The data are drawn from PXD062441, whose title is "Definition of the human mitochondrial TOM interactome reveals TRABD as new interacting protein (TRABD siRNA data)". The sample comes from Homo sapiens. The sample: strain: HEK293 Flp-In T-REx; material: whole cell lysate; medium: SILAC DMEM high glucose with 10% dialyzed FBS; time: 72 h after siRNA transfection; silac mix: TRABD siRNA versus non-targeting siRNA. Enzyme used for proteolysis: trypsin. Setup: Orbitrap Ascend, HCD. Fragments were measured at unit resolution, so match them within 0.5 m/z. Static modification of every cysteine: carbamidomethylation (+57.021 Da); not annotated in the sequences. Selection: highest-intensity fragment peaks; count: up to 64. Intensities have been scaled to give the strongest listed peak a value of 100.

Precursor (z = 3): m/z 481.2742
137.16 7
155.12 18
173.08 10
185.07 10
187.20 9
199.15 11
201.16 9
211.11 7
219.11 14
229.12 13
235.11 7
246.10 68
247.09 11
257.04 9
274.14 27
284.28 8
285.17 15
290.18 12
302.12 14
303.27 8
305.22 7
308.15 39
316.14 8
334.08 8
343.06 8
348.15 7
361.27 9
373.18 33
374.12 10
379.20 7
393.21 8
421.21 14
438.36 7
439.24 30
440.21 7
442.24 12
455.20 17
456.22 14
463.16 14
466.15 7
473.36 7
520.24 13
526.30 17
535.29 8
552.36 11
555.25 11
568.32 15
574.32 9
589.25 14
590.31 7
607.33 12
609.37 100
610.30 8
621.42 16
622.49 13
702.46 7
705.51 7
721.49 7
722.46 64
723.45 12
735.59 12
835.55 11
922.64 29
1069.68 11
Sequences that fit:
- CLVFSLIGLHFK(+8) (0.99)
Molecular formula: C63[13C]6H108N14[15N]2O15S
Theoretical neutral mass: 1440.8043 Da
Share of listed intensity explained: 64%
Order taken from the database: C1-L2
Fragment ions: 137.16 y1-H2O | 155.12 y1 | 246.10 a2 | 274.14 b2 | 284.28 y2-H2O | 285.17 y2-NH3 | 302.12 y2 | 305.22 y5 2+ | 308.15 y8 3+ | 373.18 b3 | 374.12 b3 M+1 | 421.21 y3-H2O | 439.24 y3 | 440.21 y3 M+1 | 520.24 b4 | 526.30 y9-H2O 2+ | 535.29 y9 2+ or y4-NH3 | 552.36 y4 | 589.25 b5-H2O | 590.31 b5-H2O M+1 | 607.33 b5 | 609.37 y5 | 610.30 y5 M+1 | 705.51 y6-NH3 | 722.46 y6 | 723.45 y6 M+1 | 835.55 y7 | 922.64 y8 | 1069.68 y9